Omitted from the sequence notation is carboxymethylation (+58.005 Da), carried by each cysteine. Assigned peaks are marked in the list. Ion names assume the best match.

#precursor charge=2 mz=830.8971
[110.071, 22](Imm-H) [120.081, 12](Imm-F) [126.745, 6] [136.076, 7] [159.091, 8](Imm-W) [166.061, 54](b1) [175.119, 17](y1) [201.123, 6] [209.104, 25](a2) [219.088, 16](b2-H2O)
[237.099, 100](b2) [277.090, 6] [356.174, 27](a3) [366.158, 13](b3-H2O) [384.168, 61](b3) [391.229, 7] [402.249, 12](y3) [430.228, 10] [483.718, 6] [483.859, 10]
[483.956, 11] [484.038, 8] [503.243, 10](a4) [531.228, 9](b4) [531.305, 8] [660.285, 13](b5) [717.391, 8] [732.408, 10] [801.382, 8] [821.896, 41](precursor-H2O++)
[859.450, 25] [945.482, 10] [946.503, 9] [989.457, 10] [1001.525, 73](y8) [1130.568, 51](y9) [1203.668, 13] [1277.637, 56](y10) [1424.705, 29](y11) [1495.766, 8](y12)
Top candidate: [Formyl]-HAFFEGLNWENIR (confidence 85%) or none of these (confidence 15%)
Formula: C77H105N21O21; Theoretical neutral mass: 1659.7794 Da; Backbone bonds with an ion: 7 of 12; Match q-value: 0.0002; Protein match: Serine/threonine-protein kinase MRCK beta (CDC42BPB, Q9Y5S2); Location: 339-351; Protein's organism: Homo sapiens; Precursor neutral mass: 1659.780 Da; Residues whose order the peaks leave open: G6-E10, N11-I12

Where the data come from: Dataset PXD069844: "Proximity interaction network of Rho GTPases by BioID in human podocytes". The sample under study is from Homo sapiens. Recorded for this sample: material: immortalized podocytes, streptavidin pulldown; treatment: BioID bait Cdc42; genotype: wild type. Cleaved with trypsin. Recorded on Orbitrap Fusion.